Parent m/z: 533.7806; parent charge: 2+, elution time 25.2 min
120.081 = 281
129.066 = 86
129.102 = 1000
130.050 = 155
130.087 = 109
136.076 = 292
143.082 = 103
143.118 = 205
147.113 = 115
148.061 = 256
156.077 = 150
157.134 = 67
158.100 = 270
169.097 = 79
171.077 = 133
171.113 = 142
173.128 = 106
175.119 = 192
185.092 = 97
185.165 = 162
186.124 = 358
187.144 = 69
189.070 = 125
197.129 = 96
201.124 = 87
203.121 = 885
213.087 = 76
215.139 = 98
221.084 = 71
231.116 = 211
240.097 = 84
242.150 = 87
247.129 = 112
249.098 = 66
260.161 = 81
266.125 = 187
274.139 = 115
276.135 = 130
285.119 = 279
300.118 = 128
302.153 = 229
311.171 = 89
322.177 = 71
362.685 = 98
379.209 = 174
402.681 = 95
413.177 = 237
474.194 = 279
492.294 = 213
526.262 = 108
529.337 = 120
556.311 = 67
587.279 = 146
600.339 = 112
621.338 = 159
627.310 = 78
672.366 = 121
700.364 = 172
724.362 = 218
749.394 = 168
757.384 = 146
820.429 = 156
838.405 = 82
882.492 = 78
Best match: HQILEQAVE, confident, 99%
Molecular formula: C46H75N13O16 | Monoisotopic mass: 1065.5455 Da | Precursor error: +1.1 ppm | Explained intensity: 16% | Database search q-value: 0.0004 | Species: Mus musculus | Precursor neutral mass: 1065.547 Da | Peptide ends: one end was not made by the enzyme | Order not fixed by the main ion series: H1-Q2
Peak annotations: 130.050 [y(1)-H2O] | 148.061 [y(1)] | 247.129 [y(2)] | 249.098 [b(2)-NH3] | 266.125 [b(2)] | 311.171 [b(5)^2] | 379.209 [b(3)] | 492.294 [b(4)] | 621.338 [b(5)] | 749.394 [b(6)] | 820.429 [b(7)]

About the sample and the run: Sample source (organism): Mus musculus. Sample details: material: kidney mitochondrial membranes; genotype: Ndufs4 knockout (-/-); health: Leigh syndrome model; time: age 4-5 weeks. Proteins were digested with trypsin. The instrument in this experiment was Q Exactive HF; ions were fragmented by HCD.